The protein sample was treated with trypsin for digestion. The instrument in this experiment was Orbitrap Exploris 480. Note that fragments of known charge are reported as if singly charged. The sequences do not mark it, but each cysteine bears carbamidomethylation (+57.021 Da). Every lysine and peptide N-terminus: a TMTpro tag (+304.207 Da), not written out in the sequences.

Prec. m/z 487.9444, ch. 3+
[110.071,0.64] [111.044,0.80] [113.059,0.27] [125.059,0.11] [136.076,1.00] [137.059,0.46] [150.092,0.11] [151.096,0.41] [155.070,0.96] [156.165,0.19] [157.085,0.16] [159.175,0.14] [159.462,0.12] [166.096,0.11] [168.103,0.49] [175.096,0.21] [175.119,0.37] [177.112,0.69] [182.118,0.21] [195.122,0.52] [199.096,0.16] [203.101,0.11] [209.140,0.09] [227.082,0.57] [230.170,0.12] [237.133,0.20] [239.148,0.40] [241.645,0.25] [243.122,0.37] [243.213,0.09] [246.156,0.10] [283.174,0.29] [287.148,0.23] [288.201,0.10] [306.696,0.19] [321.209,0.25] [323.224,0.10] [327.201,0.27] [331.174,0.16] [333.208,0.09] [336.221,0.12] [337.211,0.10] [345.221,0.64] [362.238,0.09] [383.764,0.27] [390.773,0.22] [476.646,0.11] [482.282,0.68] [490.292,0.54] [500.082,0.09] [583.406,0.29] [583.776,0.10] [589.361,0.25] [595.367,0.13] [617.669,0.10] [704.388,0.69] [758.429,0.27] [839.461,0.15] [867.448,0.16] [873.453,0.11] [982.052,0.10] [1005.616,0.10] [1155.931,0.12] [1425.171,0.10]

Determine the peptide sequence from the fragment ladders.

The 3+ precursor at m/z 487.9444 corresponds to a neutral mass of 1460.811 Da.

y ladder, read from the C-terminal end, beginning with water plus a proton (19.018):
y1 175.119: +156.101 = R
y2 246.156: +71.037 = A
y3 345.221: +99.065 = V
y4 482.282: +137.061 = H
y5 595.367: +113.085 = L/I
y6 758.429: +163.062 = Y
y7 873.453: +115.024 = D
Mass difference, last y ion to MH+: 588.37 = a gap that fits Q + R, after taking off the terminal +304.21 (order open)

We read the b series from the N-terminus, starting from a proton (1.007):
b2 490.292: +489.285 = a gap that fits A + N, or G + Q, after taking off the terminal +304.21 (order open)
b3 589.361: +99.069 = V
b4 704.388: +115.027 = D
b5 867.448: +163.060 = Y

Reading, N- to C-terminus: <gap 489.285>VDYLHVAR (unresolved stretches are given as masses). Each L may be isoleucine.

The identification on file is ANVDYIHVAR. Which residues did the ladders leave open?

(+304.21)-AN accounts for the 489.285 gap (calc. 489.287).
Peptide mass: 1460.806 Da (calculated).

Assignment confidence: 0.99
Ion assignments: 175.119 y1 | 246.156 y2 | 345.221 y3 | 482.282 y4 | 241.645 y4++ | 595.367 y5 | 758.429 y6 | 873.453 y7 | 490.292 b2 | 589.361 b3 | 704.388 b4 | 867.448 b5 | 839.461 a5 | 110.071 Imm-H | 136.076 Imm-Y